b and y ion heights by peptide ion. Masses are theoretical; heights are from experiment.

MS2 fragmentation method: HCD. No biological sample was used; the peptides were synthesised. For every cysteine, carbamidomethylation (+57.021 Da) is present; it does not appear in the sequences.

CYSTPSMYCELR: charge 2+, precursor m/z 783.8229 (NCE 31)
175.119 : 60 <y1>
288.203 : 50 <y2>
324.101 : 230 <b2>
411.133 : 130 <b3>
417.246 : 10 <y3>
528.236 : 70 <y8²⁺>
577.276 : 40 <y4>
740.340 : 80 <y5>
871.380 : 70 <y6>
958.412 : 80 <y7>
1055.465 : 999 <y8>
1156.513 : 140 <y9>
1243.545 : 390 <y10>

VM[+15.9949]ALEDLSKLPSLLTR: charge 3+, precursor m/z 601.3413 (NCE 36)
175.119 : 60 <y1>
247.111 : 120 <b2>
276.167 : 20 <y2>
318.148 : 90 <b3>
343.713 : 70 <y6²⁺>
389.251 : 30 <y3>
431.232 : 20 <b4>
502.335 : 50 <y4>
560.275 : 10 <b5>
564.361 : 20 <y10²⁺>
589.367 : 100 <y5>
621.874 : 20 <y11²⁺>
675.302 : 20 <b6>
686.420 : 999 <y6>
742.938 : 30 <y13²⁺>
778.456 : 80 <y14²⁺>
799.504 : 250 <y7>
851.974 : 10 <y15²⁺>
927.599 : 100 <y8>
1014.631 : 170 <y9>
1127.715 : 40 <y10>
1242.742 : 40 <y11>
1371.784 : 30 <y12>

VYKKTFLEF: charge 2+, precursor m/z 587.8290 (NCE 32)
166.086 : 999 <y1>
263.139 : 264 <b2>
295.129 : 126 <y2>
391.234 : 57 <b3>
408.213 : 69 <y3>
440.768 : 69 <b7²⁺>
456.763 : 138 <y7²⁺>
505.289 : 230 <b8²⁺>
519.329 : 80 <b4>
538.295 : 539 <y8²⁺>
620.377 : 115 <b5>
767.445 : 161 <b6>
784.424 : 333 <y6>
880.529 : 287 <b7>
912.519 : 930 <y7>
1009.572 : 207 <b8>
1075.582 : 287 <y8>

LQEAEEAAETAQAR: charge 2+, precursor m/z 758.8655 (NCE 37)
175.119 : 360 <y1>
242.150 : 909 <b2>
246.156 : 120 <y2>
371.193 : 340 <b3>
374.215 : 110 <y3>
442.230 : 50 <b4>
445.252 : 220 <y4>
546.299 : 609 <y5>
571.272 : 10 <b5>
675.342 : 440 <y6>
746.379 : 749 <y7>
817.416 : 999 <y8>
946.459 : 799 <y9>
1075.501 : 629 <y10>
1146.539 : 769 <y11>
1275.581 : 899 <y12>

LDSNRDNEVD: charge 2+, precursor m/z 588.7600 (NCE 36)
134.045 : 80 <y1>
229.118 : 220 <b2>
233.113 : 130 <y2>
408.186 : 20 <b7²⁺>
472.707 : 50 <b8²⁺>
586.294 : 40 <b5>
701.321 : 80 <b6>
747.327 : 10 <y6>
815.364 : 330 <b7>
861.370 : 30 <y7>
944.407 : 999 <b8>
948.402 : 260 <y8>
1043.475 : 20 <b9>
1063.429 : 190 <y9>

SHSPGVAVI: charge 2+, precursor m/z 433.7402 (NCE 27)
132.102 : 380 <y1>
225.098 : 70 <b2>
231.170 : 170 <y2>
283.140 : 20 <b6²⁺>
312.130 : 180 <b3>
318.659 : 140 <b7²⁺>
368.193 : 20 <b8²⁺>
466.204 : 40 <b5>
565.273 : 250 <b6>
636.310 : 999 <b7>
735.378 : 280 <b8>

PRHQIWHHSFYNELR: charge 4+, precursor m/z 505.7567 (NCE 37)
175.119 : 743 <y1>
196.114 : 141 <b3²⁺>
254.161 : 435 <b2>
260.143 : 371 <b4²⁺>
288.203 : 999 <y2>
316.685 : 51 <b5²⁺>
364.858 : 51 <b8³⁺>
391.220 : 551 <b3>
393.869 : 230 <b9³⁺>
409.725 : 51 <b6²⁺>
417.246 : 371 <y3>
478.254 : 461 <b7²⁺>
497.246 : 128 <b11³⁺>
519.279 : 563 <b4>
531.289 : 909 <y4>
546.784 : 166 <b8²⁺>
590.300 : 307 <b9²⁺>
601.789 : 90 <y9²⁺>
632.363 : 333 <b5>
663.834 : 154 <b10²⁺>
694.352 : 679 <y5>
745.365 : 51 <b11²⁺>
818.442 : 512 <b6>
841.420 : 384 <y6>
928.452 : 577 <y7>
955.501 : 500 <b7>
1065.511 : 256 <y8>

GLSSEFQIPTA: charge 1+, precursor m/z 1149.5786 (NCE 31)
171.113 : 250 <b2>
258.145 : 290 <b3>
288.155 : 999 <y3>
401.239 : 320 <y4>
474.219 : 410 <b5>
621.288 : 669 <b6>
749.346 : 729 <b7>
862.430 : 529 <b8>